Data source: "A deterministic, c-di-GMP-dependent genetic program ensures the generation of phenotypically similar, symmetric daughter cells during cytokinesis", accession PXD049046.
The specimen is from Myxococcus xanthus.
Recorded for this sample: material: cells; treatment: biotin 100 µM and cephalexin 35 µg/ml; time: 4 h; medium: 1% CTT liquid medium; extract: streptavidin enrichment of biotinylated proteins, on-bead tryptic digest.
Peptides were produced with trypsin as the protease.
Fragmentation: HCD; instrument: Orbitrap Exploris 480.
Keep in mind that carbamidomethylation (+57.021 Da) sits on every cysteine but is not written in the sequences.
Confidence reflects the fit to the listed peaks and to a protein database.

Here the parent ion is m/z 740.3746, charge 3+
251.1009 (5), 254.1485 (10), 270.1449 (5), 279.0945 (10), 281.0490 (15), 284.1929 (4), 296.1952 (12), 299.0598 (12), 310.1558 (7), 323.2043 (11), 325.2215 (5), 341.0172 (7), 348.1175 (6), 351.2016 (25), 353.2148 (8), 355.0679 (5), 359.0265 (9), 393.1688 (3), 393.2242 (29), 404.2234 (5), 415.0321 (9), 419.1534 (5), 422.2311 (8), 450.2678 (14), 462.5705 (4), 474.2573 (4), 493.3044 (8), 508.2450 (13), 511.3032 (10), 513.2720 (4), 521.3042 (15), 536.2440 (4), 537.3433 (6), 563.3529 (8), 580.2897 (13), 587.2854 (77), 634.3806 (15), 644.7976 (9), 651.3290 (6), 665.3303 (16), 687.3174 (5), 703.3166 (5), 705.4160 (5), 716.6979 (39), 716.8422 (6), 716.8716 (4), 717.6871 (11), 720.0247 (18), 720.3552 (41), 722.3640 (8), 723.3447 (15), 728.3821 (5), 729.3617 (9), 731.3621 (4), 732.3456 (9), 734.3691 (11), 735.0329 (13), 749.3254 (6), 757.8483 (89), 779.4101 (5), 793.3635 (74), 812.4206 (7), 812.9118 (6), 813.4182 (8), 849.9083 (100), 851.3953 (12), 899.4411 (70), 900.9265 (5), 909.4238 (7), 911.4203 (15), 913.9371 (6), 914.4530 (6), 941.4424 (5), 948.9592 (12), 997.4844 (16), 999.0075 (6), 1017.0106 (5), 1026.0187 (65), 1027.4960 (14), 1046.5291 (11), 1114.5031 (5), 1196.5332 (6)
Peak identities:
393.22  y3+ +FAR
508.25  y4+ +D
587.29  y10++
644.80  y11++ +D
757.85  y13++ +PE
793.36  y14++ +A
849.91  y15++ +L
899.44  y16++ +V
948.96  y17++ +V
997.48  y18++ +P
1026.02  y19++ +G
716.70  y20+++ +P
521.30  b6+
634.38  b7+ +L
705.42  b8+ +A
913.94  b18++
703.32  y6-NH3+
749.33  y13-NH3++
1017.01  y19-H2O++
404.22  b5-H2O+
734.37  prec-H2O+++
254.15  int(GPV)
296.20  int(PVV)
351.20  int(PGPV)
353.21  int(GPVV)
450.27  int(PGPVV)
563.35  int(PGPVVL)
Rank 1: APGPVVLAPEDAPERPDDFAR (99%)
Modifications: none | Molecular formula: C98H151N27O32 | Calculated monoisotopic mass: 2218.1018 Da | Intensity explained: 61% | Bond coverage: 12 of 20 | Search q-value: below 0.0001 | Observed mass: 2218.102 Da | Stretches of unproven order: P9-E10, A12-D17, F19-R21